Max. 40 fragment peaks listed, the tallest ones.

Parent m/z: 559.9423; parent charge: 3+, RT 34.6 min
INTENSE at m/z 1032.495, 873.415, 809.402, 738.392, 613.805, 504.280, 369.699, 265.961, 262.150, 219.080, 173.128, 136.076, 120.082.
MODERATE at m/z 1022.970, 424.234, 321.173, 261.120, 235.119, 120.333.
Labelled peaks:
ion	m/z
immonium Y	136.08
a2	173.13
int HP	235.12
y2	262.15
y5++	321.17
y6++	369.70
y4	504.28
y10++	613.81
y6	738.39
b7	809.40
y8	1032.50
Sequence: SLNHPPYMPHLESR, near certain
Modifications: none; Molecular formula: C74H112N22O21S; Explained intensity: 64%; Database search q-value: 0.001; Protein match: Maltase-glucoamylase (MGAM, O43451); Protein positions: 1440-1453; Protein's organism: Homo sapiens

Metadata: Species: Homo sapiens. Proteolysis was carried out with trypsin. Data were collected with HCD fragmentation on Orbitrap Exploris 480.